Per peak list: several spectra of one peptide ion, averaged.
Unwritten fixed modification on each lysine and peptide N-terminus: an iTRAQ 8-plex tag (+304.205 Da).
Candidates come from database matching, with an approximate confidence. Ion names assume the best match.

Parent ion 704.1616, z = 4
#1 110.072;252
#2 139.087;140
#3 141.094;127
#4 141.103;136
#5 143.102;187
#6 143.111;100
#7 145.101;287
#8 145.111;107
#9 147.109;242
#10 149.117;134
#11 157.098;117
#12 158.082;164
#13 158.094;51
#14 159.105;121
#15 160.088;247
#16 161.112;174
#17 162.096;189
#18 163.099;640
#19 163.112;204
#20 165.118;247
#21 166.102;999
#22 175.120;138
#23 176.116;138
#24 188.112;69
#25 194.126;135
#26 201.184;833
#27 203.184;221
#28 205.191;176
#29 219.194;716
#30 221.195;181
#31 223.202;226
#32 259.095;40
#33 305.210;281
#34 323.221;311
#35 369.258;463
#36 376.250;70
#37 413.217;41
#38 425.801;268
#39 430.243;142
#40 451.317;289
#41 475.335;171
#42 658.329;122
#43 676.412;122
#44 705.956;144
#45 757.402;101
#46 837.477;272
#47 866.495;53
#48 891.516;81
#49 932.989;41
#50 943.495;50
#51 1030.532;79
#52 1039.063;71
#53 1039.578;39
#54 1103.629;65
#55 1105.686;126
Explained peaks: y1 +R at 175.120, y4 +PTG at 430.243, y6 +NN at 658.329, y7 +V at 757.402, y9 +SV at 943.495, y10 +S at 1030.532, y15++ at 932.989, y17++ +IV at 1039.063, b1++ +K at 369.258, b2++ +I at 425.801, b3++ +V at 475.335, b7++ at 676.412, y1-NH3 at 158.094, y4-NH3 at 413.217, tag ion at 305.210, y17++ M+1 at 1039.578
Best hit: KIVTEGDKSSVVNNPTGR
Assignment confidence: confident
Chemical formula: C100[13C]21H209N34[15N]3O38
Calculated monoisotopic mass: 2812.6175 Da
Explained intensity: 20%
From protein: Stationary-phase-induced ribosome-associated protein (sra, P68191)
Protein's organism: Escherichia coli

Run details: Taxon: Escherichia coli. Fragment ions were generated by HCD.